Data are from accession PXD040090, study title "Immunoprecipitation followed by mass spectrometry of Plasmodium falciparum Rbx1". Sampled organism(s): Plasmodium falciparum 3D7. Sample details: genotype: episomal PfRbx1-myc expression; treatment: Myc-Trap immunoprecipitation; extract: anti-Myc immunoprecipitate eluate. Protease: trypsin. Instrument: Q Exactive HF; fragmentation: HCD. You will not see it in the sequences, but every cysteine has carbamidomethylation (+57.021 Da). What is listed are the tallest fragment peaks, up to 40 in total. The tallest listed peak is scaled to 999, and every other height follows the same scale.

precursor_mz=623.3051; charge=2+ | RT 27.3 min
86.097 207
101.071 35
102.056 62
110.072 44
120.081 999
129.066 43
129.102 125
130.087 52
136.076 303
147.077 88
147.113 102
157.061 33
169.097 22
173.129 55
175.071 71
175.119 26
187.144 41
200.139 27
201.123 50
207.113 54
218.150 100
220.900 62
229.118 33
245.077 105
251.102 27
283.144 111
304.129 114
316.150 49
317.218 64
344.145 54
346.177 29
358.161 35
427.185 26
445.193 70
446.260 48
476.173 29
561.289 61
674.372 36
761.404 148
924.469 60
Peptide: SSFYSIDEVAK (99%)
Modifications: none | Chemical formula: C56H84N12O20 | Precursor error: +2.5 ppm | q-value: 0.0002 | Taxon: Plasmodium falciparum | Precursor neutral mass: 1244.596 Da | Order not fixed by the main ion series: none
Matched peaks: 120.081: imm. F; 136.076: imm. Y; 86.097: imm. L/I; 761.404: y7; 129.102: y1-H2O; 304.129: b3-H2O; 245.077: int DE; 147.113: y1; 218.150: y2; 147.077: a2; 175.071: b2; 445.193: int SIDE; 317.218: y3; 102.056: imm. E; 561.289: y5; 924.469: y8; 344.145: int DEV; 130.087: y1-NH3; 201.123: y2-NH3; 316.150: int SID; 446.260: y4; 674.372: y6; 358.161: int IDE; 157.061: b2-H2O; 229.118: int ID; 200.139: y2-H2O; 251.102: int YS